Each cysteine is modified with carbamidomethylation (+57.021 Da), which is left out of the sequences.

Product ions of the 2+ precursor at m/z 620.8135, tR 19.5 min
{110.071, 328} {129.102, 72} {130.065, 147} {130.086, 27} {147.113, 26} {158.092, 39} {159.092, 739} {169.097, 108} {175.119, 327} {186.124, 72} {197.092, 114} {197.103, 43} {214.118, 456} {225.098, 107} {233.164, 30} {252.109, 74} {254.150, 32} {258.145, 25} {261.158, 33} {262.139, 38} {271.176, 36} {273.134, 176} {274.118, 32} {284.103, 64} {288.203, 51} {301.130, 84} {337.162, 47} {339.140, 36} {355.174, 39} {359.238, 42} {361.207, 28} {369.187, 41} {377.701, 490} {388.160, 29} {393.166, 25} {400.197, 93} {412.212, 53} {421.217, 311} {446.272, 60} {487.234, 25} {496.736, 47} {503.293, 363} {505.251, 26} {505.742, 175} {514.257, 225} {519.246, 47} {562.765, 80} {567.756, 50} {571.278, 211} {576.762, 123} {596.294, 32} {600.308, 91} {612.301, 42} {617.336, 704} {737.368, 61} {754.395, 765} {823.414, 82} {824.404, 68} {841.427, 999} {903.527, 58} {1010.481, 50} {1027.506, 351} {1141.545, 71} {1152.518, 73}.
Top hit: VNWSHNGSAIR
Est. probability: 0.99
Chemical formula: C53H81N19O16; Monoisotopic mass: 1239.6109 Da; Share of listed intensity explained: 88%; Protein: Myomesin-1 (MYOM1, P52179); Residues: 1490-1500; Taxon: Homo sapiens; Neutral mass: 1239.612 Da
Ions assigned: 841.427 (y8+) | 754.395 (y7+) | 159.092 (imm W) | 617.336 (y6+) | 377.701 (y7++) | 214.118 (b2+) | 503.293 (y5+) | 1027.506 (y9+) | 110.071 (imm H) | 175.119 (y1+) | 421.217 (y8++) | 514.257 (y9++) | 571.278 (y10++) | 273.134 (int(NW-CO)) | 505.742 (y9-NH3++) | 197.092 (b2-NH3+) | 225.098 (int(SH)) | 400.197 (b3+) | 600.308 (y6-NH3+) | 301.130 (int(NW)) | 823.414 (y8-H2O+) | 562.765 (y10-NH3++) | 252.109 (int(HN)) | 186.124 (a2+) | 1141.545 (y10+) | 824.404 (y8-NH3+) | 737.368 (y7-NH3+) | 446.272 (y4+) | 412.212 (y8-H2O++) | 288.203 (y2+) | 1010.481 (y9-NH3+) | 197.103 (int(SH-CO)) | 359.238 (y3+) | 612.301 (parent-NH3++) | 369.187 (y7-NH3++) | 158.092 (y1-NH3+) | 339.140 (int(SHN)) | 271.176 (y2-NH3+) | 274.118 (int(WS)) | 388.160 (int(NWS)) | 505.251 (y9-H2O++) | 487.234 (b4+)

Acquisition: Sample origin: Homo sapiens. Experimental condition: clinical group: histologically normal; time: adult; material: heart; extract: basic reversed-phase peptide fractionation; method: basic reversed-phase fractionation, LTQ Orbitrap Velos; fraction: 04. Proteins were subjected to digestion with trypsin. The technique used to fragment the peptides was HCD.